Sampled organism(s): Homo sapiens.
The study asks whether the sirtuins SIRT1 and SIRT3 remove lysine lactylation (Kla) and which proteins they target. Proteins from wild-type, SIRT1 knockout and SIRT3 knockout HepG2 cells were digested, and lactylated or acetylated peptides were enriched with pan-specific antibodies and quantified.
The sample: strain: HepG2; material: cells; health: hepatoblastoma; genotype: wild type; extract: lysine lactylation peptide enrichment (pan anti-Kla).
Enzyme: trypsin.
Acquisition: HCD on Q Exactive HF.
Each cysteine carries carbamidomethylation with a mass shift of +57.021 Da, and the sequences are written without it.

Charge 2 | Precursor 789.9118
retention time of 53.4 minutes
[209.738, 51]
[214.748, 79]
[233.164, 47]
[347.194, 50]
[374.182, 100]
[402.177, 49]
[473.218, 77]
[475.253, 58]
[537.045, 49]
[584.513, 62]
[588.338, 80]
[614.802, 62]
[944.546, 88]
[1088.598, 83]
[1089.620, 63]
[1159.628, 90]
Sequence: GGTGFAGSGVK[Lactyl]LQAEK
Confidence in the match: low, 40%
Also possible: none in contention
Measured neutral mass: 1577.809 Da
Peak assignments:
[209.738, 51] unassigned
[214.748, 79] unassigned
[233.164, 47] unassigned
[347.194, 50] y3
[374.182, 100] unassigned
[402.177, 49] b5-H2O
[473.218, 77] b6-H2O
[475.253, 58] y4
[537.045, 49] unassigned
[584.513, 62] unassigned
[588.338, 80] y5
[614.802, 62] unassigned
[944.546, 88] y8
[1088.598, 83] y10
[1089.620, 63] unassigned
[1159.628, 90] y11